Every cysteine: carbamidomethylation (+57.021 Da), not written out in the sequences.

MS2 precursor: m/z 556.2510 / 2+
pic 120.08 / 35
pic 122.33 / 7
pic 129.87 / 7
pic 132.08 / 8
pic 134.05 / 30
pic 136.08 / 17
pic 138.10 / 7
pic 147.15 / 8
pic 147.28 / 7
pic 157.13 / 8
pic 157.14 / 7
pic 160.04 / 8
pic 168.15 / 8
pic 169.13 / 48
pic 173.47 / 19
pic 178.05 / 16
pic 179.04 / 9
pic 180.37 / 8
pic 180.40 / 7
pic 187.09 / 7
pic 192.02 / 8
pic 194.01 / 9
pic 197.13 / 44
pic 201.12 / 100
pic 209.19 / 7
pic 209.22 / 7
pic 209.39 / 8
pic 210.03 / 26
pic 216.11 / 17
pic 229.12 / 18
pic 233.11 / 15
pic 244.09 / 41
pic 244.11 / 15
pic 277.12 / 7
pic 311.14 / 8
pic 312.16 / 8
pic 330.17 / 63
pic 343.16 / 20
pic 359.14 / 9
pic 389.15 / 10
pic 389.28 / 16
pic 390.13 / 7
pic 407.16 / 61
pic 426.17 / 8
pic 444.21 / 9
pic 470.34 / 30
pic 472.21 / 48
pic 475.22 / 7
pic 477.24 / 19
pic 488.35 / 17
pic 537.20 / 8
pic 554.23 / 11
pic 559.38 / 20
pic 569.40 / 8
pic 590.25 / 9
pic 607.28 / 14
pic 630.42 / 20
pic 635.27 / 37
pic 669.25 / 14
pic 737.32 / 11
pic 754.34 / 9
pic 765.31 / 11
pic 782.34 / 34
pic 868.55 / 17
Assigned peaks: y1 (134.05) | y2 (233.11) | y3 (330.17) | y4 (477.24) | b2 (229.12) | b3 (343.16) | b4 (472.21) | b5 (635.27) | b6 (782.34) | y3-H2O (312.16) | b6-NH3 (765.31) | a2 (201.12) | a4 (444.21) | a5 (607.28) | a6 (754.34) | int NEY-H2O (389.15) | int NEY (407.16) | int NEYF (554.23) | immonium F (120.08) | immonium Y (136.08)
Candidates, best first:
1) DINEYFPVD (0.99)
Mods: none
Molecular formula: C51H70N10O18
Calculated mass: 1110.4870 Da
Error: +0.4 ppm
Explained intensity: 49%
Backbone bonds with an ion: 7 of 8
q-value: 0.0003
Source protein: Small ribosomal subunit protein uS9 (rpsI, Q1Q7L7)
Order not fixed by the main ion series: D1-I2

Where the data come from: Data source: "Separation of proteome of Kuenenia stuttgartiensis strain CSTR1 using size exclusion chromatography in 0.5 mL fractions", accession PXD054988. Material from Candidatus Kuenenia stuttgartensis was analysed. The sample: run type: fraction series; strain: CSTR1; material: cell extract; extract: size exclusion fraction F4 (0.5 mL); fraction: F4. Proteolysis: trypsin. The instrument was Orbitrap Fusion, and the fragmentation method was HCD.